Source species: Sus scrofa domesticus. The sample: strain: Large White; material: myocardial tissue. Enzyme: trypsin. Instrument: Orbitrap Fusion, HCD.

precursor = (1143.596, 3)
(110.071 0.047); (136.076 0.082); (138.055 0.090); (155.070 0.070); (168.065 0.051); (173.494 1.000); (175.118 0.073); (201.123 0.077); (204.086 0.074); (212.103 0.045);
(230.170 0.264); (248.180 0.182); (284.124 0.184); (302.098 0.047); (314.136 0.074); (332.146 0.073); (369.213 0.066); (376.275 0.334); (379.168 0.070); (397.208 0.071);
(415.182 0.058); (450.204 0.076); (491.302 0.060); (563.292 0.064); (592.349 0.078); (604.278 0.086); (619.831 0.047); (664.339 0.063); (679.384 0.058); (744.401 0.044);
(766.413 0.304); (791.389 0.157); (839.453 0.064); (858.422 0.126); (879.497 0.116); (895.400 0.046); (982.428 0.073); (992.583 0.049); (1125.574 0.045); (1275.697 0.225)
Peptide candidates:
* GHHVAQLDPLGILDADLDSSVPADIISSTDK[TMT6plex]: 90%
Mods: a TMT 6/10/11-plex tag on K31
Elemental formula: C146[13C]4H243N38[15N]O52
Calculated monoisotopic mass: 3427.7674 Da
Explained intensity: 48%
Bond coverage: 12 of 30
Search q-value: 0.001
Order not fixed by the main ion series: G1-H3, V4-D8, P9-G11, L13-V21, P22-D24
Annotation:
y1: 376.275
y5: 766.413
tag ion: 230.170
y10: 1275.697
PAD internal: 284.124
b8: 858.422
y6: 879.497
y3: 592.349
b3-H2O: 314.136
b3: 332.146
PADI internal: 397.208
b11++: 563.292
y2: 491.302
LDAD internal: 415.182
y4: 679.384
y7: 992.583
b12++: 619.831
DAD internal: 302.098
H immonium: 110.071
b11: 1125.574